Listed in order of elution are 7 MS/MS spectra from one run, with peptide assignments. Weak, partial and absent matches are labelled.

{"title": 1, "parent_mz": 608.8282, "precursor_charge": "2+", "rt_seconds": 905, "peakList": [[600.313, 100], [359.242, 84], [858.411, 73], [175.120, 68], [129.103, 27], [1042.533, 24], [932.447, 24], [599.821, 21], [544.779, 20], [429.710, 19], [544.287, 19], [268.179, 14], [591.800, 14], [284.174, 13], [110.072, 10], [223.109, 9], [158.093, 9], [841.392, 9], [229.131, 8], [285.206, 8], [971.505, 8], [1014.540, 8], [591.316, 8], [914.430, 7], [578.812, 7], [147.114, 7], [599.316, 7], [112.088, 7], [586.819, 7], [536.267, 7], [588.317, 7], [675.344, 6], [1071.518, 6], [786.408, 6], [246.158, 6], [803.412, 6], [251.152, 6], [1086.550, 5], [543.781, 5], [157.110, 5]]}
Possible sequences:
1) KREQSNDIAR | 0.99
Modifications: none
Precursor error: +8.1 ppm
Matched intensity: 79%
Backbone bonds with an ion: 8 of 9
Organism: Homo sapiens
Peak identities: 112.088: imm R-NH3 | 157.110: y1-H2O+ | 158.093: y1-NH3+ | 175.120: y1+ | 229.131: y2-NH3+ | 246.158: y2+ | 268.179: b2-NH3+ | 285.206: b2+ | 359.242: y3+ | 429.710: b7++ | 536.267: y9-NH3++ | 544.779: y9++ | 588.317: y5+ | 599.821: p-H2O++ | 600.313: p-NH3++ | 675.344: y6+ | 803.412: y7+ | 841.392: b7-NH3+ | 858.411: b7+ | 914.430: y8-H2O+ | 932.447: y8+ | 971.505: b8+ | 1014.540: a9+ | 1042.533: b9+ | 1071.518: y9-NH3+

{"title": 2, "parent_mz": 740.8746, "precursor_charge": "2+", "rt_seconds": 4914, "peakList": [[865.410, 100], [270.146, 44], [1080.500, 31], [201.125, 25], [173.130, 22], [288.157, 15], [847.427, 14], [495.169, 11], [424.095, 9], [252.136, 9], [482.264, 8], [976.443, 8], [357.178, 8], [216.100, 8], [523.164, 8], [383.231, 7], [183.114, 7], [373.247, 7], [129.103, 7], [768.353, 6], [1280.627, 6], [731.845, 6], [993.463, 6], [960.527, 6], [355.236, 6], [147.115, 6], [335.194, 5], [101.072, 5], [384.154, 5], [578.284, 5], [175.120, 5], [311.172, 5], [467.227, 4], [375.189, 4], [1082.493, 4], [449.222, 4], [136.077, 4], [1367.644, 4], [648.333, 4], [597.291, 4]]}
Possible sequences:
1) ISSISQPGNDFSTK | 0.99
Modifications: none
Precursor error: +9.5 ppm
Matched intensity: 74%
Backbone bonds with an ion: 11 of 13
Organism: Homo sapiens
Peak identities: 101.072: imm Q | 129.103: y1-H2O+ | 147.115: y1+ | 173.130: a2+ | 183.114: b2-H2O+ | 201.125: b2+ | 216.100: int. SQ | 270.146: b3-H2O+ | 288.157: b3+ | 335.194: y3+ | 375.189: int. SSIS | 383.231: b4-H2O+ | 384.154: int. PGND | 482.264: y4+ | 597.291: y5+ | 768.353: y7+ | 865.410: y8+ | 976.443: y9-NH3+ | 993.463: y9+ | 1080.500: y10+ | 1280.627: y12+ | 1367.644: y13+

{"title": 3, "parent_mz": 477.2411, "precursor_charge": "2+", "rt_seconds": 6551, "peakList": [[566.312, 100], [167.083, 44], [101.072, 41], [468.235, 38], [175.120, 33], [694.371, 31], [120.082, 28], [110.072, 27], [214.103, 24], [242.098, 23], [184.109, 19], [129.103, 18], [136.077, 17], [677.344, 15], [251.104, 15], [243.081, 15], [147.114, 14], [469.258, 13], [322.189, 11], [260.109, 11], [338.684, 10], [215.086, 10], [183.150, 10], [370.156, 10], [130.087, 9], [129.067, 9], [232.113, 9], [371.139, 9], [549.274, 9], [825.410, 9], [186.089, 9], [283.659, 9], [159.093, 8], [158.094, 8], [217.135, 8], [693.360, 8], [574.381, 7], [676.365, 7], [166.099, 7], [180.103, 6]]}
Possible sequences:
1) QMQPFFR | 0.99
Modifications: none
Precursor error: +9.2 ppm
Matched intensity: 58%
Backbone bonds with an ion: 6 of 6
Organism: Homo sapiens
Peak identities: 101.072: a1+ | 120.082: imm F | 158.094: y1-NH3+ | 175.120: y1+ | 232.113: a2+ | 242.098: b2-H2O+ | 243.081: b2-NH3+ | 260.109: b2+ | 283.659: y4++ | 322.189: y2+ | 370.156: b3-H2O+ | 371.139: b3-NH3+ | 468.235: p-H2O++ | 469.258: y3+ | 566.312: y4+ | 677.344: y5-NH3+ | 694.371: y5+ | 825.410: y6+

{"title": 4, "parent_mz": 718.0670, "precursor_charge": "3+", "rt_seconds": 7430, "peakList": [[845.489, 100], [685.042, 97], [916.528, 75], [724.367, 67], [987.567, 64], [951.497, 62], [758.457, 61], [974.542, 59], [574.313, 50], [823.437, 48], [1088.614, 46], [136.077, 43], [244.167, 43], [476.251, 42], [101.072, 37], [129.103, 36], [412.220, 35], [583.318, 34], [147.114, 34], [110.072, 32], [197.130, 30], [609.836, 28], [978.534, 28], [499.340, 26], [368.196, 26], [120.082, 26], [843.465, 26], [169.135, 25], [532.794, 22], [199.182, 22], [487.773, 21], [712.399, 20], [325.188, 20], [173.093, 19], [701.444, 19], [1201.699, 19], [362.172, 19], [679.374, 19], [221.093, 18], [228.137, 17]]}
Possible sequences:
1) VPGNVDAAVQLTAASGTTPVRK | 0.90
2) PVGNVDAAVQLTAASGTTPVRK | 0.10
Modifications: none
Precursor error: +6.7 ppm
Matched intensity: 63%
Backbone bonds with an ion: 14 of 21
Organism: Homo sapiens
Peak identities for the leading candidate: 101.072: imm Q | 129.103: y1-H2O+ | 147.114: y1+ | 169.135: a2+ | 173.093: int. TA | 197.130: b2+ | 228.137: int. VQ | 368.196: b4+ | 499.340: y4+ | 685.042: y21+++ | 712.399: p-NH3+++ | 724.367: b8+ | 758.457: y7+ | 823.437: b9+ | 843.465: y17++ | 845.489: y8+ | 916.528: y9+ | 951.497: b10+ | 978.534: y20++ | 987.567: y10+ | 1088.614: y11+ | 1201.699: y12+

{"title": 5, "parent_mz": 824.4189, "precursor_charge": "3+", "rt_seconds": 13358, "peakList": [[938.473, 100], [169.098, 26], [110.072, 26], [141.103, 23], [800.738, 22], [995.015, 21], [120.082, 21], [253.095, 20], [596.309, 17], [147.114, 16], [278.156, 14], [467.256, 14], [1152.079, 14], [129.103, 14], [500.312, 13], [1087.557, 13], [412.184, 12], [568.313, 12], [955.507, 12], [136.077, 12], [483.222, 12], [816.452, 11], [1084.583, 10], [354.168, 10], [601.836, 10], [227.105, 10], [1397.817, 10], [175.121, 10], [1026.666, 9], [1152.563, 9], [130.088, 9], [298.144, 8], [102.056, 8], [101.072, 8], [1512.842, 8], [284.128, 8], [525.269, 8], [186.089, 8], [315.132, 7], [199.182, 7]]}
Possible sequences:
1) APEGQLPAFNEDGLRQVLEEMK | 0.90
Modifications: none
Precursor error: +7.5 ppm
Matched intensity: 70%
Backbone bonds with an ion: 8 of 21
Organism: Homo sapiens
Peak identities: 101.072: imm Q | 102.056: imm E | 120.082: imm F | 129.103: y1-H2O+ | 130.088: y1-NH3+ | 141.103: a2+ | 147.114: y1+ | 169.098: b2+ | 186.089: int. GQ | 227.105: int. PE | 278.156: y2+ | 284.128: int. PEG | 298.144: b3+ | 315.132: int. EGQ | 412.184: int. PEGQ | 483.222: b5+ | 525.269: int. PEGQL | 568.313: a6+ | 596.309: b6+ | 601.836: y10++ | 800.738: y21+++ | 938.473: y16++ | 995.015: y17++ | 1087.557: y19++ | 1152.079: y20++

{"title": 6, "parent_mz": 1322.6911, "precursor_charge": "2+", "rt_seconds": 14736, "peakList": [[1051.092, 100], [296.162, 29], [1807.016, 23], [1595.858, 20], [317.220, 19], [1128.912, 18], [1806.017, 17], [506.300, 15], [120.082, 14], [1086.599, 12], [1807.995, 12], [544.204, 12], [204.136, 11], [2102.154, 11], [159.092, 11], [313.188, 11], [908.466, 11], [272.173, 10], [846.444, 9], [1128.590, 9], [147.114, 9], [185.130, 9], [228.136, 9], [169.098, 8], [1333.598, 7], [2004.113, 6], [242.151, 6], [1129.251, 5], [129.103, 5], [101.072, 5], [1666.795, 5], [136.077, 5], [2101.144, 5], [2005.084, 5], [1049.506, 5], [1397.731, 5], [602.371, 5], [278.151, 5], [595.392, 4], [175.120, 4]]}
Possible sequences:
1) N[+0.9840]GQGDAPPTPLPTPVDLELEWVLGK | 0.80
2) NGQ[+0.9840]GDAPPTPLPTPVDLELEWVLGK | 0.10
Organism: Homo sapiens
Peak identities for the leading candidate: 101.072: imm Q | 129.103: y1-H2O+ | 147.114: y1+ | 159.092: imm W | 169.098: int. AP | 204.136: y2+ | 278.151: int. PPT-H2O | 296.162: int. PPT | 317.220: y3+ | 506.300: int. PPTPL | 544.204: b6+ | 602.371: y5+ | 1049.506: b11+ | 1051.092: y19++ | 1086.599: y20++ | 1595.858: y14+ | 1806.017: y16+ | 1807.016: y16+ 13C | 2004.113: y18+ | 2101.144: y19+ | 2102.154: y19+ 13C

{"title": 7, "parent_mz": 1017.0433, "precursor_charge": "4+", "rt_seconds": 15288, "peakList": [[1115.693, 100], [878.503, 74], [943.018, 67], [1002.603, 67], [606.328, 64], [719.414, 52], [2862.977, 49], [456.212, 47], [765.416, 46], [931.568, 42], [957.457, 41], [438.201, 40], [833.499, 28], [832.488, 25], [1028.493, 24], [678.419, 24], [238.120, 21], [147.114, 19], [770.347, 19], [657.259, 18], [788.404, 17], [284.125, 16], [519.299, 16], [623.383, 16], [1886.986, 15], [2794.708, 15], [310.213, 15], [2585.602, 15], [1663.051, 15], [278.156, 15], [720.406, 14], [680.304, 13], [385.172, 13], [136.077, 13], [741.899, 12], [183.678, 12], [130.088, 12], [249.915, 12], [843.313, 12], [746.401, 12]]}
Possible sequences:
1) EAPSAPVILPSAEQTTLEASSTPADMQNILAVLLSQLMK | 0.90
Modifications: none
Precursor error: +9.3 ppm
Matched intensity: 64%
Backbone bonds with an ion: 14 of 38
Organism: Homo sapiens
Peak identities: 130.088: y1-NH3+ | 147.114: y1+ | 278.156: y2+ | 284.125: int. PAD | 310.213: int. PVI | 385.172: b4+ | 438.201: b5-H2O+ | 456.212: b5+ | 519.299: y4+ | 606.328: y5+ | 719.414: y6+ | 765.416: b8+ | 832.488: y7+ | 878.503: b9+ | 931.568: y8+ | 943.018: y17++ | 1002.603: y9+ | 1115.693: y10+

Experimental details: The sample under study is from Homo sapiens. Proteolysis: trypsin. The fragments were produced by HCD.